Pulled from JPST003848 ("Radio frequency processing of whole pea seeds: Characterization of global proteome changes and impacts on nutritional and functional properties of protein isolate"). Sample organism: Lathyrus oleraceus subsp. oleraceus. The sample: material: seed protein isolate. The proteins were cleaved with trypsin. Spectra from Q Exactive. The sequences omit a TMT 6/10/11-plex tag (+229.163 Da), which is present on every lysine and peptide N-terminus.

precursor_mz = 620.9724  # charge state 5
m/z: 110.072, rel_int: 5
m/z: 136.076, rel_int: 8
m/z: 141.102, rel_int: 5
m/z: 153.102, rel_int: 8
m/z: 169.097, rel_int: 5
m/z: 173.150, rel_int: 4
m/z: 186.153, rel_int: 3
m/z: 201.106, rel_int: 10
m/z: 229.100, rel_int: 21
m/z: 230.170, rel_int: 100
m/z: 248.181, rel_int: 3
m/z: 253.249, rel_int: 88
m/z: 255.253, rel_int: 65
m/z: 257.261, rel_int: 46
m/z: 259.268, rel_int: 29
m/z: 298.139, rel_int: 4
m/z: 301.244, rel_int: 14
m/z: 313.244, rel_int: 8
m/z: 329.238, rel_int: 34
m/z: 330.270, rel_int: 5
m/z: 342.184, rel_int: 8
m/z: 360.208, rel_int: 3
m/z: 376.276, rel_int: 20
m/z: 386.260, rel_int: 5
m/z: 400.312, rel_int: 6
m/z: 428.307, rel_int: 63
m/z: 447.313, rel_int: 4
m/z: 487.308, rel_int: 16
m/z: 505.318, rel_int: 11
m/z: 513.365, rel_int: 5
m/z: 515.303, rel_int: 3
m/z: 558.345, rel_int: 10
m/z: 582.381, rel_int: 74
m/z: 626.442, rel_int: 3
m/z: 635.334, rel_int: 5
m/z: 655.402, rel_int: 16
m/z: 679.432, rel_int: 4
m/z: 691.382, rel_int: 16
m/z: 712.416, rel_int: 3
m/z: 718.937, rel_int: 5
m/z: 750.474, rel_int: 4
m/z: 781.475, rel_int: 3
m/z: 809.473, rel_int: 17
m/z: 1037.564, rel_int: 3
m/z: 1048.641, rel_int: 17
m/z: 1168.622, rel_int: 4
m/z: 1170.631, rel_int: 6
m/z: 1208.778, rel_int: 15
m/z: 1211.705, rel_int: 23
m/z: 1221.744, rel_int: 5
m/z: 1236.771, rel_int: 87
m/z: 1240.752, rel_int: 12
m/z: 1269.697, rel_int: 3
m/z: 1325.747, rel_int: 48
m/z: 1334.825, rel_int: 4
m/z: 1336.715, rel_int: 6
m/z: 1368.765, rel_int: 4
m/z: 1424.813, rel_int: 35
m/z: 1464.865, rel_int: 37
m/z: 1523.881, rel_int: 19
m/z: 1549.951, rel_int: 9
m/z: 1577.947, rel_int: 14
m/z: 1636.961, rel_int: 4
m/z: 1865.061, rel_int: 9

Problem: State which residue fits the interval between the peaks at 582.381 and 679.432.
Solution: With a residue mass of 97.053, proline (P) matches the gap of 97.051.

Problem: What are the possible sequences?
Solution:
- VVPGPAEKPMIVVNYKGEEK [very strong, 99%]

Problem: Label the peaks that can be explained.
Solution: imm. Y at 136.08; internal PA-CO at 141.10; internal PA at 169.10; internal PM-CO at 201.11; internal PM at 229.10; whole tag at 230.17; internal PAE at 298.14; a1 at 301.24; b1 at 329.24; internal PMI at 342.18; y1 at 376.28; a2 at 400.31; b2 at 428.31; y2-H2O at 487.31; y2 at 505.32; internal AEK at 558.35; b4 at 582.38; internal PAEK at 655.40; b5 at 679.43; y4 at 691.38; b6 at 750.47; internal PGPAEK at 809.47; y5 at 1048.64; a8 at 1208.78; y6 at 1211.71; b8 at 1236.77; y7 at 1325.75; y8 at 1424.81; b10 at 1464.87; y9 at 1523.88; a11 at 1549.95; b11 at 1577.95; y10 at 1636.96; y12 at 1865.06

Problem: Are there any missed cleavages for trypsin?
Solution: The chain stayed uncut after K16, which makes 1.

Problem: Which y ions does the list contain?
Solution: y1, y2, y4, y5, y6, y7, y8, y9, y10 and y12.

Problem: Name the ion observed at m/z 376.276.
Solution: m/z 376.276 represents y1, namely the last residue (K), charge 1+.

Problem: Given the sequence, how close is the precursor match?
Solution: m/z (calc) = 620.9708; error = +2.5 ppm.